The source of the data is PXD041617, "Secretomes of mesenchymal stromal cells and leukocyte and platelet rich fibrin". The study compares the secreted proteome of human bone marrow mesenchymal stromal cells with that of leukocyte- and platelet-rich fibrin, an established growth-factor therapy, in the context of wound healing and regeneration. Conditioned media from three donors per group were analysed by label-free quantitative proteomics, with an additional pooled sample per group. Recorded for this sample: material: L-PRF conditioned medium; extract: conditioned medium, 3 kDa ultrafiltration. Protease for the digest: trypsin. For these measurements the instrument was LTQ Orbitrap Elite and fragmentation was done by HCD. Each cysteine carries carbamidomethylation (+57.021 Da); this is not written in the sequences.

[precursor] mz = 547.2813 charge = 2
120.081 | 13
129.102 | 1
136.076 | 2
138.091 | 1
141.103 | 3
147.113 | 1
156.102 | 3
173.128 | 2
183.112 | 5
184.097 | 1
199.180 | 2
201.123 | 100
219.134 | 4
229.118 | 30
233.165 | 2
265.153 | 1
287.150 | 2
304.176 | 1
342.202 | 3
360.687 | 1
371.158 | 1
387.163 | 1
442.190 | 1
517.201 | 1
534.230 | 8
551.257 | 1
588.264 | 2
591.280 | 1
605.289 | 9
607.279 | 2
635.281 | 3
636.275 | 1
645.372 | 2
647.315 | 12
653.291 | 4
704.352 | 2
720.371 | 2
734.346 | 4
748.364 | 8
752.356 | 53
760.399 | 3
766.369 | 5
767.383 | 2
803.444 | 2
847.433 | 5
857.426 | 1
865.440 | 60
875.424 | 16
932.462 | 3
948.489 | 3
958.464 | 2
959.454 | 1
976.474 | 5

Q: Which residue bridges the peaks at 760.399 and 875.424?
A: The residue matching the gap of 115.025 is aspartate (D), residue mass 115.027.

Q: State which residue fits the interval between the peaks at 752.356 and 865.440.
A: Subtraction gives 113.084, which matches the residue mass of leucine or isoleucine (L/I) (113.084).

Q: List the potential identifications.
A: DLLFRDDTV
Confidence in the match: high, 99%

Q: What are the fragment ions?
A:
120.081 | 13 imm F
129.102 | 1 unknown
136.076 | 2 unknown
138.091 | 1 unknown
141.103 | 3 unknown
147.113 | 1 unknown
156.102 | 3 unknown
173.128 | 2 unknown
183.112 | 5 unknown
184.097 | 1 unknown
199.180 | 2 unknown
201.123 | 100 a2+
219.134 | 4 y2+
229.118 | 30 b2+
233.165 | 2 unknown
265.153 | 1 unknown
287.150 | 2 unknown
304.176 | 1 int. FR
342.202 | 3 b3+
360.687 | 1 unknown
371.158 | 1 unknown
387.163 | 1 int. RDD
442.190 | 1 unknown
517.201 | 1 unknown
534.230 | 8 int. FRDD
551.257 | 1 unknown
588.264 | 2 y5-NH3+
591.280 | 1 unknown
605.289 | 9 y5+
607.279 | 2 unknown
635.281 | 3 unknown
636.275 | 1 unknown
645.372 | 2 b5+
647.315 | 12 unknown
653.291 | 4 unknown
704.352 | 2 unknown
720.371 | 2 unknown
734.346 | 4 y6-H2O+
748.364 | 8 unknown
752.356 | 53 y6+
760.399 | 3 b6+
766.369 | 5 unknown
767.383 | 2 unknown
803.444 | 2 unknown
847.433 | 5 y7-H2O+
857.426 | 1 unknown
865.440 | 60 y7+
875.424 | 16 b7+
932.462 | 3 unknown
948.489 | 3 unknown
958.464 | 2 b8-H2O+
959.454 | 1 b8-NH3+
976.474 | 5 b8+

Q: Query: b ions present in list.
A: b2, b3, b5, b6, b7 and b8.

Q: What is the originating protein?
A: Serotransferrin (TF, P02787), residues 647 to 655.

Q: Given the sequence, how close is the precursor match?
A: The calculated value is m/z 547.2798, and the resulting error is +2.7 ppm.

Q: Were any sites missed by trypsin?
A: 1, on the C-terminal side of R5.